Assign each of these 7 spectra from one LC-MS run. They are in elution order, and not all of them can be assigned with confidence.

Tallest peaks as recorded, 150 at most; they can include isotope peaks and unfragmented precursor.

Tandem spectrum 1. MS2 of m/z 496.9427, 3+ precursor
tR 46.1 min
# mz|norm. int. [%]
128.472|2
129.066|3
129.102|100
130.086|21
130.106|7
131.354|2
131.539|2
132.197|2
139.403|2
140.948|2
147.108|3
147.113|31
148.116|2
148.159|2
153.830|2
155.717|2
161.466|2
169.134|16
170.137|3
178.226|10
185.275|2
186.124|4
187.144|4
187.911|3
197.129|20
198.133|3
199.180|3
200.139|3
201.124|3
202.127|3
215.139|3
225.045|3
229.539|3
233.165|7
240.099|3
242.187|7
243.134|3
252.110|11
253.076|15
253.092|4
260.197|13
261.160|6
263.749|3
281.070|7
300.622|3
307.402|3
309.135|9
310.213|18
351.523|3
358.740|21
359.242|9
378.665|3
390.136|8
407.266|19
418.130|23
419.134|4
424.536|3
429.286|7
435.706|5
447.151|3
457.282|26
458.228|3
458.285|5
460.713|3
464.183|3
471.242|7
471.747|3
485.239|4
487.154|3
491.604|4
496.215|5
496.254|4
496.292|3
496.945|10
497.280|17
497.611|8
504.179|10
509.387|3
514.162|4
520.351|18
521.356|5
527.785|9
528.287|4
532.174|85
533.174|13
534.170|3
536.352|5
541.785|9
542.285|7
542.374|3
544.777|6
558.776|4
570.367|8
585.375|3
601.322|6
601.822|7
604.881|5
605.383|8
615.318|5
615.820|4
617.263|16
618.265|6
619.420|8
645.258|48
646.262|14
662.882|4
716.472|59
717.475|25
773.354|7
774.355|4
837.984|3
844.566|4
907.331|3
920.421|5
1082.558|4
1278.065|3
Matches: {"C[+39.9949]HHNIKPVIFIK": 0.75}
Peaks accounted for: 129.102 (y1-H2O), 130.086 (y1-NH3), 130.106 (y1-H2O 13C), 147.113 (y1), 148.116 (y1 13C), 169.134 (internal-PV-CO), 170.137 (internal-PV-CO 13C), 197.129 (internal-PV), 198.133 (internal-PV 13C), 233.165 (internal-IF-CO), 242.187 (y2-H2O), 252.110 (internal-HN), 253.076 (a2), 260.197 (y2), 261.160 (internal-IF), 281.070 (b2), 310.213 (y5++), 358.740 (y6++), 359.242 (y6++ 13C), 378.665 (b6-NH3++), 390.136 (a3), 407.266 (y3), 418.130 (b3), 419.134 (b3 13C), 435.706 (b7++), 457.282 (internal-PVIF), 458.285 (internal-PVIF 13C), 485.239 (b8++), 496.945 (precursor+++), 497.280 (precursor+++ 13C), 497.611 (precursor+++ 13C2), 504.179 (a4), 514.162 (b4-H2O), 520.351 (y4), 521.356 (y4 13C), 532.174 (b4), 533.174 (b4 13C), 536.352 (y9++), 541.785 (b9++), 542.285 (b9++ 13C), 570.367 (internal-PVIFI), 604.881 (y10++), 615.318 (b10++), 615.820 (b10++ 13C), 617.263 (a5), 618.265 (a5 13C), 619.420 (y5), 645.258 (b5), 646.262 (b5 13C), 716.472 (y6), 717.475 (y6 13C), 773.354 (b6), 774.355 (b6 13C), 844.566 (y7), 1082.558 (b9)

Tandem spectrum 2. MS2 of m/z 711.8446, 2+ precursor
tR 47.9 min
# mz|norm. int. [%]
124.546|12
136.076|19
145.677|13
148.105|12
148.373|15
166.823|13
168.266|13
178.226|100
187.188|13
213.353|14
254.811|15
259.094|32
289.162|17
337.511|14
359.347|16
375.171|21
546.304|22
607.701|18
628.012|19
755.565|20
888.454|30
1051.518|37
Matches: {"EEIYNEVGSINR": 0.90}
Molecular formula: C60H95N17O23
Share of listed intensity explained: 32%
Peaks accounted for: 136.076 (imm(Y)), 259.094 (b2), 289.162 (y2), 546.304 (y5), 888.454 (y8), 1051.518 (y9)

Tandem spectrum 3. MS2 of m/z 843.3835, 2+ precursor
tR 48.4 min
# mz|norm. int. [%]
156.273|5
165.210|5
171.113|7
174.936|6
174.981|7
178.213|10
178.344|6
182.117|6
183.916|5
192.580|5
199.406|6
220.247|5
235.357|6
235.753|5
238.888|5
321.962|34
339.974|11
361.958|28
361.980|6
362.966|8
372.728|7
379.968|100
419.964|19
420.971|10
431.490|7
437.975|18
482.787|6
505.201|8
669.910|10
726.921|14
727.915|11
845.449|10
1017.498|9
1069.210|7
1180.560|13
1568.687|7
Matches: {"IM[+15.9949]DEYGDSLNINER via the M+1 peak": 0.60}
Peaks accounted for: 505.201 (b4), 845.449 (y7), 1017.498 (y9), 1180.560 (y10)

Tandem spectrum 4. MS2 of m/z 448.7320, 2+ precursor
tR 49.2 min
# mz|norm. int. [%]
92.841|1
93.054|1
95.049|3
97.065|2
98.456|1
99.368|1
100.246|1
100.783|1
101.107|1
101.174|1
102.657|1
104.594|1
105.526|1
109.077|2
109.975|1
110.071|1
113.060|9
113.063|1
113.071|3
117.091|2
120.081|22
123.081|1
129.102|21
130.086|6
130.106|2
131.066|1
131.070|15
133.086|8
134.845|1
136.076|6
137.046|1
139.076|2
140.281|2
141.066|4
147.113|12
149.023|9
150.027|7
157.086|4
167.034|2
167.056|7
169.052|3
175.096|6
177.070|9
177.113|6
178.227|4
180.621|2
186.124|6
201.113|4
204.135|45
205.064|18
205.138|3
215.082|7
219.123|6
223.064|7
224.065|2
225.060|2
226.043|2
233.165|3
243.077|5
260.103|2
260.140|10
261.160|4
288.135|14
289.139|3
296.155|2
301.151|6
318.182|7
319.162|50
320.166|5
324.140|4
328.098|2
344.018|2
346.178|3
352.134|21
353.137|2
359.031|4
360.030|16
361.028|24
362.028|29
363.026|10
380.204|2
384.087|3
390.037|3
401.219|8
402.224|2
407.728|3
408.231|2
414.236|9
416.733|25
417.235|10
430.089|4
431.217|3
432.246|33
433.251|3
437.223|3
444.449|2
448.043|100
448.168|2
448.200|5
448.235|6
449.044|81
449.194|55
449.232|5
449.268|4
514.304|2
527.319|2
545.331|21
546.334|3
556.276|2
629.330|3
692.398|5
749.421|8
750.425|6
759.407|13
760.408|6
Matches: {"M[+15.9949]GFILN[+0.9840]GK": 0.99}
Molecular formula: C40H65N9O12S
Share of listed intensity explained: 41%
Peaks accounted for: 101.107 (imm(K)), 120.081 (imm(F)), 129.102 (y1-H2O), 130.086 (y1-NH3), 130.106 (y1-H2O 13C), 141.066 (b2-CH4SO), 147.113 (y1), 177.070 (a2), 186.124 (y2-H2O), 204.135 (y2), 205.064 (b2), 205.138 (y2 13C), 288.135 (b3-CH4SO), 289.139 (b3-CH4SO 13C), 301.151 (y3-H2O), 318.182 (internal-GFI), 319.162 (y3), 320.166 (y3 13C), 324.140 (a3), 352.134 (b3), 353.137 (b3 13C), 401.219 (b4-CH4SO), 402.224 (b4-CH4SO 13C), 414.236 (y4-H2O), 416.733 (precursor-CH4SO++), 417.235 (precursor-CH4SO++ 13C), 432.246 (y4), 433.251 (y4 13C), 514.304 (b5-CH4SO), 545.331 (y5), 546.334 (y5 13C), 629.330 (b6-CH4SO), 692.398 (y6), 749.421 (y7), 750.425 (y7 13C)

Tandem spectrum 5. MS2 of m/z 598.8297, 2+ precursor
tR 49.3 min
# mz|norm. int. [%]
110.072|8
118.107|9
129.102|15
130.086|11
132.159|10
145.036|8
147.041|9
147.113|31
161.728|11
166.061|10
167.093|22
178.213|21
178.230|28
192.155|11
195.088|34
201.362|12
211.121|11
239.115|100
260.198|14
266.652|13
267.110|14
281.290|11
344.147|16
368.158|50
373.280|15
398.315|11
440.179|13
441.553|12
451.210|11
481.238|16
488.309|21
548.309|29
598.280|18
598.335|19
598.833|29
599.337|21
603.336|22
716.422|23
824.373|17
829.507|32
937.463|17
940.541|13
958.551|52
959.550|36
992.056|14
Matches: {"THEIIN[+0.9840]DLLK": 0.99}
Molecular formula: C53H89N13O18
Share of listed intensity explained: 67%
Peaks accounted for: 110.072 (imm(H)), 129.102 (y1-H2O), 130.086 (y1-NH3), 147.113 (y1), 211.121 (a2), 239.115 (b2), 260.198 (y2), 267.110 (internal-HE), 344.147 (internal-IN[+0.9840]D), 368.158 (b3), 373.280 (y3), 481.238 (b4), 488.309 (y4), 548.309 (y9++), 598.833 (precursor++), 599.337 (precursor++ 13C), 603.336 (y5), 716.422 (y6), 824.373 (b7), 829.507 (y7), 937.463 (b8), 940.541 (y8-H2O), 958.551 (y8), 959.550 (y8 13C)

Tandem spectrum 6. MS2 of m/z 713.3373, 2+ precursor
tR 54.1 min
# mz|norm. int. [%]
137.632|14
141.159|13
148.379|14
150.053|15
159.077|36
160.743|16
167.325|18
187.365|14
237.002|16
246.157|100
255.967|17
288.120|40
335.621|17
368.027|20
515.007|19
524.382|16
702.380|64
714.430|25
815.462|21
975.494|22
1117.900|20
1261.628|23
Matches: {"TGEYC[+57.0215]IIEVN[+0.9840]AR": 0.99}
Molecular formula: C60H96N16O22S
Share of listed intensity explained: 51%
Peaks accounted for: 159.077 (b2), 246.157 (y2), 288.120 (b3), 702.380 (y6), 815.462 (y7), 975.494 (y8)

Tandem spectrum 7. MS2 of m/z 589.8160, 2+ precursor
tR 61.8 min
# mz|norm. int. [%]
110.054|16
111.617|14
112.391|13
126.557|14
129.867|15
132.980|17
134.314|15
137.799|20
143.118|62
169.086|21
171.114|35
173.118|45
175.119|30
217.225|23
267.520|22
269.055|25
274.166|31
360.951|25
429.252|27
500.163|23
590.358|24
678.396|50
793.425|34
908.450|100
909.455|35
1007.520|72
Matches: {"GIVDDLNYIR via the M+1 peak": 0.99}
Molecular formula: C52H84N14O17
Share of listed intensity explained: 52%
Peaks accounted for: 143.118 (a2), 171.114 (b2), 175.119 (y1), 678.396 (y5), 793.425 (y6), 908.450 (y7), 909.455 (y7 13C), 1007.520 (y8)

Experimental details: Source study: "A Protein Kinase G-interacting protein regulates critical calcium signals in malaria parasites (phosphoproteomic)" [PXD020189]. Species sampled: Plasmodium berghei ANKA. The study examines how the cGMP-dependent protein kinase PKG controls calcium signals in malaria parasites through its partner protein ICM1. Phosphoproteomic analysis in Plasmodium berghei gametocytes maps a densely phosphorylated ICM1 region whose phosphorylation depends on PKG activity. The sample: strain: ANKA. Enzyme: trypsin. The instrument used was Orbitrap Fusion Lumos.